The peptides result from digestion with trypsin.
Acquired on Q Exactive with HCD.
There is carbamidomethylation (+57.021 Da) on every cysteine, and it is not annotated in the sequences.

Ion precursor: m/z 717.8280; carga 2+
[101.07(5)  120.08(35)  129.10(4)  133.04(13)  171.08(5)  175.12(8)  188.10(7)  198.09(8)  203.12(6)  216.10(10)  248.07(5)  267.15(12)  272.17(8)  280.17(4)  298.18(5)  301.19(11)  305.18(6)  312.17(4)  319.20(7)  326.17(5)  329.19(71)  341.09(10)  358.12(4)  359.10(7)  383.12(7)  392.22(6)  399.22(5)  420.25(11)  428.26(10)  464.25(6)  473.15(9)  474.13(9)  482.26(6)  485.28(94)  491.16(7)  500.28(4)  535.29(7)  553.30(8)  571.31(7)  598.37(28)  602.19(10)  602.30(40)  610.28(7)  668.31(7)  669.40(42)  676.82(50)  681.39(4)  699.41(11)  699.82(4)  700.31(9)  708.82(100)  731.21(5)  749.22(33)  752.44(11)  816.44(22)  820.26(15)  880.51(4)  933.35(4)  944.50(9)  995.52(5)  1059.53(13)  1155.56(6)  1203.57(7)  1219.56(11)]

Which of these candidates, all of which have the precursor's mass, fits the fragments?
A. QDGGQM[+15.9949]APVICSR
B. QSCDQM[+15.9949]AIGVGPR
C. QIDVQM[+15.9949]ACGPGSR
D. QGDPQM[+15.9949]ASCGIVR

B fits best. Matched b and y fragment ions: 1 for A, 14 for B, 1 for C and 1 for D.

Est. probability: 99%
Peaks accounted for: 101.07 [a(1)]; 133.04 [imm C(cam)]; 175.12 [y(1)]; 188.10 [a(2)]; 198.09 [b(2)-H2O]; 216.10 [b(2)]; 248.07 [SC internal]; 272.17 [y(2)]; 312.17 [y(3)-NH3]; 329.19 [y(3)]; 358.12 [b(3)-H2O]; 359.10 [b(3)-NH3]; 428.26 [y(4)]; 473.15 [b(4)-H2O]; 474.13 [b(4)-NH3]; 485.28 [y(5)]; 491.16 [b(4)]; 598.37 [y(6)]; 602.19 [b(5)-NH3]; 610.28 [y(11)++]; 669.40 [y(7)]; 708.82 [parent-H2O++]; 749.22 [b(6)-NH3]; 752.44 [y(8)-CH4SO]; 816.44 [y(8)]; 820.26 [b(7)-NH3]; 880.51 [y(9)-CH4SO]; 933.35 [b(8)-NH3]; 944.50 [y(9)]; 1059.53 [y(10)]; 1155.56 [y(11)-CH4SO]; 1219.56 [y(11)]